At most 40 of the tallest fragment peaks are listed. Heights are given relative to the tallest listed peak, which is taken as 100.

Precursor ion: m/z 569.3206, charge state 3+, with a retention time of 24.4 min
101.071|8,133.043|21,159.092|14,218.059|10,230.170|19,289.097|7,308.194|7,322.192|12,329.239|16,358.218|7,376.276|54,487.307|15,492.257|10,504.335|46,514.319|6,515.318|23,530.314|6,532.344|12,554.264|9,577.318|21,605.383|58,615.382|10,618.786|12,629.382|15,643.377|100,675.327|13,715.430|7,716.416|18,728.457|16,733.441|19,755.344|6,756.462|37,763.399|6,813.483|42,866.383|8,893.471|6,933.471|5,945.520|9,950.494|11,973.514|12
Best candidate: [TMT6plex]-VWQIGC[Carbamidomethyl]QTQK[TMT6plex]
Est. probability: 0.99
Also possible: none in contention
Modified residues: a TMT 6/10/11-plex tag on the N-terminus, carbamidomethylation on C6 and a TMT 6/10/11-plex tag on K10
Formula: C70[13C]8H126N18[15N]2O20S
Monoisotopic mass: 1704.9387 Da
Error: +0.7 ppm
Explained intensity: 78%
Backbone bonds with an ion: 9 of 9
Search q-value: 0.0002
Protein: Cilia- and flagella-associated protein 52 (CFAP52, Q8N1V2)
Location: 443-452
Species: Homo sapiens
Observed mass: 1704.940 Da
Residues the ladder does not order: none
Peak assignments: 101.071 -> imm Q, 133.043 -> imm C(cam), 159.092 -> imm W, 218.059 -> int. GC[Carbamidomethyl], 230.170 -> tag ion, 289.097 -> int. C[Carbamidomethyl]Q, 329.239 -> b1, 358.218 -> y4-H2O 2+, 376.276 -> y1, 487.307 -> y2-NH3, 504.335 -> y2, 515.318 -> b2, 605.383 -> y3, 615.382 -> a3, 643.377 -> b3, 715.430 -> y4-H2O, 716.416 -> y4-NH3, 733.441 -> y4, 756.462 -> b4, 813.483 -> b5, 893.471 -> y5, 933.471 -> y6-NH3, 945.520 -> a6, 950.494 -> y6, 973.514 -> b6

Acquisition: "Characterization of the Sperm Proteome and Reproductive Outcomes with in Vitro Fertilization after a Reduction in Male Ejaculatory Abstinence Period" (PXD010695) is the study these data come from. Sampled organism(s): Homo sapiens. Sample details: material: sperm from semen; clinical group: normal. The enzyme used for digestion was trypsin. Fragment spectra were generated by HCD and measured on Orbitrap Fusion.